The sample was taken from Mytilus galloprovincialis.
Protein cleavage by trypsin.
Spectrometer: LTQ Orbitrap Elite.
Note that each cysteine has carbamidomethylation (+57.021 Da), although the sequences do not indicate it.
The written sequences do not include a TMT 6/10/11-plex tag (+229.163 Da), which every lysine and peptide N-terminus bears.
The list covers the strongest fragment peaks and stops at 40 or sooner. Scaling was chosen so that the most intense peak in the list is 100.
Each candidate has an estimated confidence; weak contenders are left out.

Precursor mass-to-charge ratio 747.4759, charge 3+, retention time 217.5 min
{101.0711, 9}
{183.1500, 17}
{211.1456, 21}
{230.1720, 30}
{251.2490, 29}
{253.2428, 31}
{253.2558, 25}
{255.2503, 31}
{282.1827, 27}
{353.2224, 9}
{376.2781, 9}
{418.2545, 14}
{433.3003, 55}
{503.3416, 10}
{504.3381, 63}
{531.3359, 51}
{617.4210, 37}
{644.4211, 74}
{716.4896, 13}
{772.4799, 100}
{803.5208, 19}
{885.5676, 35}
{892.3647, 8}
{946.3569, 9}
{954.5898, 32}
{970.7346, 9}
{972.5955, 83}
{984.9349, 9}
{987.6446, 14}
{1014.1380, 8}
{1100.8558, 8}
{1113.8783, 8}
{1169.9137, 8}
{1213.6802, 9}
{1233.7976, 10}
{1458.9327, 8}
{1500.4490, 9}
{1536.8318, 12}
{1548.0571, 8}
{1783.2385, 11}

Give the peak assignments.
101.0711 Q immonium, 183.1500 internal PL-CO, 211.1456 internal PL, 230.1720 tag ion, 282.1827 internal PLA, 353.2224 internal PLAA, 376.2781 y1, 418.2545 b2, 433.3003 y2, 503.3416 a3, 504.3381 y3, 531.3359 b3, 617.4210 y4, 644.4211 b4, 716.4896 y5, 772.4799 b5, 803.5208 y6, 885.5676 b6, 954.5898 b7-H2O, 972.5955 b7, 987.6446 y8

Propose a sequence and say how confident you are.
* TSIIQLSPLAALSVLAGK, probability 99%

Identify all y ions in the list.
y1, y2, y3, y4, y5, y6 and y8.

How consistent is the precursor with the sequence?
That is an error of +6.1 ppm, since the calculated m/z is 747.4713.